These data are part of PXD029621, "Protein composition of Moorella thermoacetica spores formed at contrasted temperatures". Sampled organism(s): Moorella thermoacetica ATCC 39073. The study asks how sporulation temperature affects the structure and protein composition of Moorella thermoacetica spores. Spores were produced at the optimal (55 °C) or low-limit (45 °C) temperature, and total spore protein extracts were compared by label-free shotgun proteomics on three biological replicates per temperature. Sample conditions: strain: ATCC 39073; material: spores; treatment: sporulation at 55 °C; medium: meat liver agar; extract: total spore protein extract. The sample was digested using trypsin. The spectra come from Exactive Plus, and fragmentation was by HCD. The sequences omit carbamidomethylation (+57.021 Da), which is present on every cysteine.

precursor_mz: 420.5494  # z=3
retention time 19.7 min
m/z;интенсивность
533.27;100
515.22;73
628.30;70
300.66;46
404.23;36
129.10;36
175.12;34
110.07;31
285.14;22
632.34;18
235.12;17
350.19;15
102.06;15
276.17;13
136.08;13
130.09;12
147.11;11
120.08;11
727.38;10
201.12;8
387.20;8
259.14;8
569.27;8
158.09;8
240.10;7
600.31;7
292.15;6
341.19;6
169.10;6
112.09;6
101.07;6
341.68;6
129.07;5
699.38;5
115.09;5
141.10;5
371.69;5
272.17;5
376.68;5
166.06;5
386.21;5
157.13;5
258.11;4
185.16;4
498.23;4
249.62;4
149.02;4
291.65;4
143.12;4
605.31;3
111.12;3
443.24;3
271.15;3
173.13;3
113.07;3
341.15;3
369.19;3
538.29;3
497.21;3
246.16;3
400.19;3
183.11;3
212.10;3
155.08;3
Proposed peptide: GGREDLVEQTR
Probability: 99%
Modifications: none | Chemical formula: C50H86N18O20 | Monoisotopic mass: 1258.6266 Da | Error: -0.2 ppm | Matched intensity: 55% | Observed mass: 1258.626 Da | Stretches of unproven order: G1-R3
Assignments:
  533.27 y4+
  515.22 b5+
  628.30 b6+
  404.23 y3+
  175.12 y1+
  632.34 y5+
  102.06 immonium E
  276.17 y2+
  727.38 b7+
  387.20 y3-NH3+
  259.14 y2-NH3+
  158.09 y1-NH3+
  600.31 a6+
  112.09 immonium R-NH3
  101.07 immonium Q
  699.38 a7+
  386.21 y3-H2O+
  258.11 b5++
  271.15 b3+
  497.21 b5-H2O+
  400.19 b4+